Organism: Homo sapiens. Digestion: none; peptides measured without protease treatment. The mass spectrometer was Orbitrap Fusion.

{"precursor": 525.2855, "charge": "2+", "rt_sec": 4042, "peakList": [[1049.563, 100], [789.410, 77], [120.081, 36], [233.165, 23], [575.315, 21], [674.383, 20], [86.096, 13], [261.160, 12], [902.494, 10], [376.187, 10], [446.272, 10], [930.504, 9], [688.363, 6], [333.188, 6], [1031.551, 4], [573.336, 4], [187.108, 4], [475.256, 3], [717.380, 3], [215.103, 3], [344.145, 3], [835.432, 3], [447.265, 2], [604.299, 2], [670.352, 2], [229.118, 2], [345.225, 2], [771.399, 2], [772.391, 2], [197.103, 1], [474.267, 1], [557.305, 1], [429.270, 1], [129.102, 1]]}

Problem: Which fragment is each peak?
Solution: 86.096: imm. L/I | 120.081: imm. F | 187.108: int(DV-CO) | 215.103: int(DV) | 229.118: int(LD) | 233.165: a2+ | 261.160: b2+ | 333.188: y3+ | 344.145: int(DVE) | 376.187: b3+ | 446.272: y4+ | 475.256: b4+ | 557.305: y5-H2O+ | 575.315: y5+ | 604.299: b5+ | 674.383: y6+ | 717.380: b6+ | 771.399: y7-H2O+ | 772.391: y7-NH3+ | 789.410: y7+ | 902.494: y8+ | 930.504: b8+ | 1049.563: prec+

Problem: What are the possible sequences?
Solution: FLDVELGRT [0.99]

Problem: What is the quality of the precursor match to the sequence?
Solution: Computed m/z 525.2849, giving +1.1 ppm error.

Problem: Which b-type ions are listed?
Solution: b2, b3, b4, b5, b6 and b8.

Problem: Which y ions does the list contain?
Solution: y3, y4, y5, y6, y7 and y8.

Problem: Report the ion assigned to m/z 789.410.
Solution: The m/z 789.410 peak is y7+, meaning the last 7 residues (DVELGRT), charge 1+.